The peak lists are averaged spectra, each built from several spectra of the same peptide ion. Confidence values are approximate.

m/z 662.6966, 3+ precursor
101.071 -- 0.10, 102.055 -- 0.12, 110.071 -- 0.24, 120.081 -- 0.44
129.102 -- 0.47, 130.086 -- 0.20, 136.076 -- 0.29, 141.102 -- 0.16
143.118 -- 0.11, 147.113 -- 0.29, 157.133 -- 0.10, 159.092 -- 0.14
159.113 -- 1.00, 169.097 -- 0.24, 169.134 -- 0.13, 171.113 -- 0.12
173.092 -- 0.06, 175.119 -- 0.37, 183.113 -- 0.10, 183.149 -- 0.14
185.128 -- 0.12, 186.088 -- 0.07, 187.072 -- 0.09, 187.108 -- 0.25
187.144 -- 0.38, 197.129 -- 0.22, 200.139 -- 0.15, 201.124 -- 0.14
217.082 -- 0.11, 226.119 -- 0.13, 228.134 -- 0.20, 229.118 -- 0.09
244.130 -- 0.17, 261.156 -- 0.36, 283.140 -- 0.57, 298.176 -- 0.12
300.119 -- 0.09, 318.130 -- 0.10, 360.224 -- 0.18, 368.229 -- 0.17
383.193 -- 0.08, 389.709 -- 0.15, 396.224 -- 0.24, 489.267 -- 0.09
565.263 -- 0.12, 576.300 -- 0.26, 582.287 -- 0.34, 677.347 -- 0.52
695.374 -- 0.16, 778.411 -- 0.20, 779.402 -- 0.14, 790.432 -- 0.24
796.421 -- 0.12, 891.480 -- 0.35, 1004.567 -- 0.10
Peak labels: y1 +K at 147.113; y2 +N at 261.156; y3 +V at 360.224; y4 +E at 489.267; y5 +S at 576.300; y6 +T at 677.347; y7 +L at 790.432; y8 +T at 891.480; y9 +L at 1004.567; b2 +SV at 187.108; y1-H2O at 129.102; y1-NH3 at 130.086; y2-NH3 at 244.130; b2-H2O at 169.097; a2 at 159.113; int PAN at 283.140; int TSE-H2O at 300.119; int TSE at 318.130; int PANI at 396.224; int PANIGE at 582.287; imm E at 102.055
Matches:
1. SVPANIGELTLTLTSEVNK 0.99
Molecular formula: C86H148N22O31
Monoisotopic mass: 1985.0681 Da
Matched intensity: 53%
Protein's organism: Escherichia coli
Order not shown by the fragments: S1-V2, P3-T10

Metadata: The sample analysed here came from Escherichia coli. Fragmentation = HCD.